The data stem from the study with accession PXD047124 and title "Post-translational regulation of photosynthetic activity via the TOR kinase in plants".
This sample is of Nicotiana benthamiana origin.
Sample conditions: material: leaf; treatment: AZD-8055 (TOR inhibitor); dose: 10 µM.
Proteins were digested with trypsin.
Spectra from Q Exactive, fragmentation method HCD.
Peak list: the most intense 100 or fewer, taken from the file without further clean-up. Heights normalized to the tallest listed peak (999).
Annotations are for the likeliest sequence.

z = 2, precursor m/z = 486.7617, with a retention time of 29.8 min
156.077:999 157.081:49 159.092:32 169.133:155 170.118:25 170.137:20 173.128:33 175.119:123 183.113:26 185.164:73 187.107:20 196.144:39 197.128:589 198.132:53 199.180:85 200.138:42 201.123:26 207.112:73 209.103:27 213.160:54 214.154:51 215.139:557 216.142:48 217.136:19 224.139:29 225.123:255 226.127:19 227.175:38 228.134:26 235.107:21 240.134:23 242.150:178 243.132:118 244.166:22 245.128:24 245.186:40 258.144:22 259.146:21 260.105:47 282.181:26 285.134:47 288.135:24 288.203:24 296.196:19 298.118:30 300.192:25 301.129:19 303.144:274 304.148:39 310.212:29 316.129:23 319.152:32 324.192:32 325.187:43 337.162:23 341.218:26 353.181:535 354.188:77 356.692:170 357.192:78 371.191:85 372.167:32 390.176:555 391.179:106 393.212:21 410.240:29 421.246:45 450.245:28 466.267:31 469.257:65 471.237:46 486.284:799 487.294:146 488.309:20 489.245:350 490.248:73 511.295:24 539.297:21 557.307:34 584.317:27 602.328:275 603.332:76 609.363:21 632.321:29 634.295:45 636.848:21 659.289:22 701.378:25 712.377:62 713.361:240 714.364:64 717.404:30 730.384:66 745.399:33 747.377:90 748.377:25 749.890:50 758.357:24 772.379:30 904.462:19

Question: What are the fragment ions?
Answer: [(156.077, "y1"), (303.144, "y2"), (390.176, "y3"), (489.245, "y4"), (245.128, "y4++"), (602.328, "y5"), (730.384, "y6"), (243.132, "b2"), (371.191, "b3"), (285.134, "y2-H2O"), (372.167, "y3-H2O"), (471.237, "y4-H2O"), (584.317, "y5-H2O"), (712.377, "y6-H2O"), (713.361, "y6-NH3"), (356.692, "y6-H2O++"), (225.123, "b2-H2O"), (353.181, "b3-H2O"), (466.267, "b4-H2O"), (215.139, "a2"), (185.164, "internal LV-CO"), (187.107, "internal VS"), (207.112, "internal SF-CO"), (213.160, "internal LV"), (214.154, "internal LQ-CO"), (235.107, "internal SF"), (242.150, "internal LQ"), (282.181, "internal LVS-H2O"), (300.192, "internal LVS"), (341.218, "internal QLV"), (157.081, "y1 isotope"), (216.142, "a2 isotope"), (226.127, "b2-H2O isotope"), (304.148, "y2 isotope"), (354.188, "b3-H2O isotope"), (357.192, "y6-H2O++ isotope"), (391.179, "y3 isotope"), (490.248, "y4 isotope"), (603.332, "y5 isotope"), (714.364, "y6-NH3 isotope")]

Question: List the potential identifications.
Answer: ELQLVSFH (0.99)